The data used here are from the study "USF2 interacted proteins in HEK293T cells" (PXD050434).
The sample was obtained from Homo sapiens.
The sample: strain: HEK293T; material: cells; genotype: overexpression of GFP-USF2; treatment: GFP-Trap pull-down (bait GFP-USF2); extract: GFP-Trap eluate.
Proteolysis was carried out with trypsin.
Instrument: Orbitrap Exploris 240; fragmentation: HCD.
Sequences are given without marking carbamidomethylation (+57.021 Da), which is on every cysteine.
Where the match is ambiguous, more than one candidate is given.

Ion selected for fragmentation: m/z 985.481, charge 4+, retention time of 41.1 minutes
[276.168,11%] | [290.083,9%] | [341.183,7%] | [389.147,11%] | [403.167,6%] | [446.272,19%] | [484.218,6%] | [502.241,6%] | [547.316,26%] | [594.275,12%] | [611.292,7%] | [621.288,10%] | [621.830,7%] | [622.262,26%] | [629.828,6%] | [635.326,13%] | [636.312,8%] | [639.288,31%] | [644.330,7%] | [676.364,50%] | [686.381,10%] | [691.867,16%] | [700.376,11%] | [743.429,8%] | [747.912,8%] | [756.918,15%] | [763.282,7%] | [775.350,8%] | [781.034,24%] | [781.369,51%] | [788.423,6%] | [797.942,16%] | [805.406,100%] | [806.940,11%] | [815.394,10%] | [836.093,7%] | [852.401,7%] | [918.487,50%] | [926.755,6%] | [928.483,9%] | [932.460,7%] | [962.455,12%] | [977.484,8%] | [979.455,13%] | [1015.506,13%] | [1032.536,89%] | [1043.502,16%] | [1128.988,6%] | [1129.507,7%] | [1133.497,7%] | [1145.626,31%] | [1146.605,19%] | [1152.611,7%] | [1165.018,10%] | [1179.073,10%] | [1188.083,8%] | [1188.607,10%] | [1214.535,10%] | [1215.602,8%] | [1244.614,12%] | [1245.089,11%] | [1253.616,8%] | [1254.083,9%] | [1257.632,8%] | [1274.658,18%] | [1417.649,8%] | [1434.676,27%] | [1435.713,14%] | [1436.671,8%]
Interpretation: QMELHPDKPPILLVAGKDDM[+15.9949]EMCELNLEETGLTR
Certainty: 60%
Runners-up: QMELHPDKPPILLVAGKDDMEM[+15.9949]CELNLEETGLTR [35%]
These differ only in where the modification sits.
Source protein: Unconventional myosin-VI (MYO6, Q9UM54)
Protein positions: 1214-1247
Organism: Homo sapiens
Neutral mass: 3937.895 Da
Fragment annotation for the first candidate:
m/z 805.406: y7
m/z 1032.536: y9
m/z 918.487: y8
m/z 676.364: y6
m/z 1145.626: y10
m/z 639.288: b5
m/z 1434.676: y12
m/z 547.316: y5
m/z 622.262: b5-17
m/z 446.272: y4
m/z 1274.658: y11
m/z 797.942: b14-17^2+
m/z 691.867: b12-17^2+
m/z 756.918: b13^2+
m/z 979.455: b8
m/z 1015.506: y9-17
m/z 635.326: b11-17^2+
m/z 962.455: b8-17
m/z 1244.614: b22-17^2+
m/z 276.168: y2
m/z 700.376: b12^2+
m/z 389.147: b3
m/z 1179.073: b21-17^2+
m/z 621.288: b5-18
m/z 747.912: b13-18^2+
m/z 1257.632: y11-17
m/z 1417.649: y12-17
m/z 611.292: a5
m/z 341.183: int(PDK)
m/z 1128.988: y19^2+
m/z 502.241: b4
m/z 484.218: b4-18
m/z 403.167: int(CEL)